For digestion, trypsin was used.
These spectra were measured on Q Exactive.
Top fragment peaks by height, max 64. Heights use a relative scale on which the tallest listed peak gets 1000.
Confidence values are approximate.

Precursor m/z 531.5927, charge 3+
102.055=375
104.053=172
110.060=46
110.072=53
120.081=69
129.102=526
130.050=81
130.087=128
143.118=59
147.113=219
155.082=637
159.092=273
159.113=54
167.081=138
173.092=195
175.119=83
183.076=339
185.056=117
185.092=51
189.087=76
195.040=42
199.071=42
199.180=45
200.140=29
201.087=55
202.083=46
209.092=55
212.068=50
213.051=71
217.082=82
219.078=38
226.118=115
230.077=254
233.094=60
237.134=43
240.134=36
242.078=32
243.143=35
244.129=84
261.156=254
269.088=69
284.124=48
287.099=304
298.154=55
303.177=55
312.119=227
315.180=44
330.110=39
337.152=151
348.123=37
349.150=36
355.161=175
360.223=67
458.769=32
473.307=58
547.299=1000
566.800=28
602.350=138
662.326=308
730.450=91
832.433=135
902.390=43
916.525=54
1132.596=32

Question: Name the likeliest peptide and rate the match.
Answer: EAEMSEWKELVNK [very high]

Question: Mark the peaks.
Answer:
- 102.055: a_1
- 104.053: Imm-M
- 129.102: y_1-H2O
- 130.087: y_1-NH3
- 147.113: y_1
- 159.092: Imm-W
- 173.092: a_2
- 183.076: b_2-H2O
- 201.087: b_2
- 243.143: y_2-H2O
- 244.129: y_2-NH3
- 261.156: y_2
- 312.119: b_3-H2O
- 330.110: internal-EMS-H2O
- 348.123: internal-EMS
- 360.223: y_3
- 458.769: y_7 2+
- 473.307: y_4
- 566.800: y_9 2+
- 602.350: y_5
- 730.450: y_6
- 916.525: y_7
- 1132.596: y_9

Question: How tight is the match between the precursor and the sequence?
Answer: Calculated m/z: 531.5923; error: +0.7 ppm.

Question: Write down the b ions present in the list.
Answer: b2.